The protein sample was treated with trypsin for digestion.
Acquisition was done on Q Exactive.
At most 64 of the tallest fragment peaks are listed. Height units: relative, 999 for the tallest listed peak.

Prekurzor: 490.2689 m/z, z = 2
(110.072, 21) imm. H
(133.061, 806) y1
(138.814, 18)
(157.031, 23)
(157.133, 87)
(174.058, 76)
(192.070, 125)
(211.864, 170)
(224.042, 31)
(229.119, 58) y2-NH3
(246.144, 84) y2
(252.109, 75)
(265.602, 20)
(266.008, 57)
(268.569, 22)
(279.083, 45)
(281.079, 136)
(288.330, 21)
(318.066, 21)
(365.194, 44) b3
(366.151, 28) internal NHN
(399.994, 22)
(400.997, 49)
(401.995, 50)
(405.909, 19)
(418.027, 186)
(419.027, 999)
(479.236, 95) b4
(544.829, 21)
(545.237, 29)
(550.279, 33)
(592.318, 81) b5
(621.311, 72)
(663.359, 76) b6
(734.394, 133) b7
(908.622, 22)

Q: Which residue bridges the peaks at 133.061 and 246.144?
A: That is a gap of 113.083, so it matches leucine or isoleucine (L/I) (residue mass 113.084).

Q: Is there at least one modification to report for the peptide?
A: No, there is none to report.

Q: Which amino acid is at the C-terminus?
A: N, that is, asparagine.

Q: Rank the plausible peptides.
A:
  INHNIAALN | 0.99

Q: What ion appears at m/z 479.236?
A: The ion b4 accounts for m/z 479.236: the first 4 residues (INHN), charge 1+.

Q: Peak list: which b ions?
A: b3, b4, b5, b6 and b7.